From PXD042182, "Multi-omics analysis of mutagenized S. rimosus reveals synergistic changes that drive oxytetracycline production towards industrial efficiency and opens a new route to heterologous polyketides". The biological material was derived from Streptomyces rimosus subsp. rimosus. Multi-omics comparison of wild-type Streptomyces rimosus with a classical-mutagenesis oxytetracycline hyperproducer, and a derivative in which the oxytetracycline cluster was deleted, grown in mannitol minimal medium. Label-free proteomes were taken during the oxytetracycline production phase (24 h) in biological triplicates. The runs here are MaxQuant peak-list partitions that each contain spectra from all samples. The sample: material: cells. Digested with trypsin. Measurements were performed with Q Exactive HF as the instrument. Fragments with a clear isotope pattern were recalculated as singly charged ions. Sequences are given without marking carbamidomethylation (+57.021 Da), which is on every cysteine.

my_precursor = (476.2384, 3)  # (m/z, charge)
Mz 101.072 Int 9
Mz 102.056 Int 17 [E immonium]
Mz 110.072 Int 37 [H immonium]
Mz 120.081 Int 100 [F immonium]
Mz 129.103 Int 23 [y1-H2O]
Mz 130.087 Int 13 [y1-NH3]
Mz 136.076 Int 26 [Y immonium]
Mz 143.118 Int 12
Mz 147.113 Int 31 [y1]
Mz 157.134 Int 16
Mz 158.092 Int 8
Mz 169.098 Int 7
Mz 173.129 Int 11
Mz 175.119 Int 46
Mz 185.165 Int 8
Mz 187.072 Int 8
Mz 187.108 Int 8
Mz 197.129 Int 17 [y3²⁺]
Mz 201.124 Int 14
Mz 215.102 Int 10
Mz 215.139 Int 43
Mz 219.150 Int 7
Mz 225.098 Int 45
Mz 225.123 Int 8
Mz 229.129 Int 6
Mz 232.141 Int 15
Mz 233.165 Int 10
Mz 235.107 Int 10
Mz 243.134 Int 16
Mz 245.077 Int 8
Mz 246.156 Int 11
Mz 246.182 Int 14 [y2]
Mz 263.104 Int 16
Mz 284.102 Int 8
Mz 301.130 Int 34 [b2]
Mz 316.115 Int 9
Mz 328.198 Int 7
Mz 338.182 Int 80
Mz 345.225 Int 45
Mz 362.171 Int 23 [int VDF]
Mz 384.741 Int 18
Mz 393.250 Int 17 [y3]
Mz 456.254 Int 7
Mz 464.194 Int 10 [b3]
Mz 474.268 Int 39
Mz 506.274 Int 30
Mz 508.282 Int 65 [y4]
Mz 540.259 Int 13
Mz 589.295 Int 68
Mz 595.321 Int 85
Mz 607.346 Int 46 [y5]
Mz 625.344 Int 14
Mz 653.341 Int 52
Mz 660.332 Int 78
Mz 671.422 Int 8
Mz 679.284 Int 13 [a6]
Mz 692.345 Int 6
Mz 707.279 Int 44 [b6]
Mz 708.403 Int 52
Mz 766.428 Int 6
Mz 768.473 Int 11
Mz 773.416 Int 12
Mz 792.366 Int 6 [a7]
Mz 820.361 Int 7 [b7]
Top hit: YHYEGGIVDFVK (99%)
Modifications: none | Elemental formula: C68H95N15O19 | Error: +0.4 ppm | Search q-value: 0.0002 | Precursor neutral mass: 1425.693 Da